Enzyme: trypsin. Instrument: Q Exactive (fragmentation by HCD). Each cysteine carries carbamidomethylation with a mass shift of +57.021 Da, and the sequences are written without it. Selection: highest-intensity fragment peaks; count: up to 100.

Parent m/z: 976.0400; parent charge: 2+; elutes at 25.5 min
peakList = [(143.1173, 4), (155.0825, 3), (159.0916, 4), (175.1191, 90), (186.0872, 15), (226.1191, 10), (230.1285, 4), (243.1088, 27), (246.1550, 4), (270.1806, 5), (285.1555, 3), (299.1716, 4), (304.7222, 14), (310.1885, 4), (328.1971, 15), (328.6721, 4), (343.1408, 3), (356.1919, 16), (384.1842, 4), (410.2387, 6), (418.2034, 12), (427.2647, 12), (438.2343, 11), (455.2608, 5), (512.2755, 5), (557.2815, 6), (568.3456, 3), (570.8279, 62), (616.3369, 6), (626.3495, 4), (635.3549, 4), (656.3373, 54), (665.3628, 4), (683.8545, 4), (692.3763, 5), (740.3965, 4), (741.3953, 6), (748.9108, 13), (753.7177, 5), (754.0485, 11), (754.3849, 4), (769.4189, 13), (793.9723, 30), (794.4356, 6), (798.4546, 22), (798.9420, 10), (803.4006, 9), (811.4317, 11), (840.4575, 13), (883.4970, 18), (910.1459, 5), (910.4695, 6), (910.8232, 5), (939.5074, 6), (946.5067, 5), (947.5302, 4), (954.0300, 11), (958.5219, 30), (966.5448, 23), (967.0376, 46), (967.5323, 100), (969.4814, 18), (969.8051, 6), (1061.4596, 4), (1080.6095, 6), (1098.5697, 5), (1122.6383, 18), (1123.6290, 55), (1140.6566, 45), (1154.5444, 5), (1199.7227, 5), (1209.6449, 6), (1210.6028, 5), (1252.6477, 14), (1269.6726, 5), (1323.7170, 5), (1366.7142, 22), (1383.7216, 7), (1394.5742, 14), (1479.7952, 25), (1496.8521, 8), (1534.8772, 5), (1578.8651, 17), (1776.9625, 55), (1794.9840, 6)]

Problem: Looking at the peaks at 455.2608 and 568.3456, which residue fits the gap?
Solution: The difference is 113.0848, which corresponds to leucine or isoleucine (L/I), residue mass 113.0841.

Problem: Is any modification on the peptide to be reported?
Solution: Modifications to report: none.

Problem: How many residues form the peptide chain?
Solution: Its length is 18 residues.

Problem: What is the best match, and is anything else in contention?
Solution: GQGIVLNEPSVVAIRQDR - confident

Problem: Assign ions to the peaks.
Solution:
- y1, 175.1191
- b2, 186.0872
- b3, 243.1088
- internal-GIV, 270.1806
- internal-QGI, 299.1716
- a4, 328.1971
- b4, 356.1919
- y3, 418.2034
- a5, 427.2647
- b5-NH3, 438.2343
- b5, 455.2608
- y4-NH3, 557.2815
- b6, 568.3456
- y10(2+), 570.8279
- y11-H2O(2+), 626.3495
- y11(2+), 635.3549
- b7-NH3, 665.3628
- y12-NH3(2+), 683.8545
- y12(2+), 692.3763
- y13-NH3(2+), 740.3965
- y6-NH3, 741.3953
- y13(2+), 748.9108
- y14(2+), 798.4546
- b8, 811.4317
- y7-NH3, 840.4575
- y16(2+), 883.4970
- y17(2+), 947.5302
- parent-H2O(2+), 967.0376
- parent-NH3(2+), 967.5323
- y10-H2O, 1122.6383
- y10-NH3, 1123.6290
- y10, 1140.6566
- y11-NH3, 1252.6477
- y11, 1269.6726
- y12-NH3, 1366.7142
- y12, 1383.7216
- y13-NH3, 1479.7952
- y14-NH3, 1578.8651
- b17, 1776.9625

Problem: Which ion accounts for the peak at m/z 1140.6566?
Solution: The ion at m/z 1140.6566 is y10, corresponding to the last 10 residues (PSVVAIRQDR), charge 1+.

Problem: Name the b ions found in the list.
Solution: b2, b3, b4, b5, b6, b8 and b17.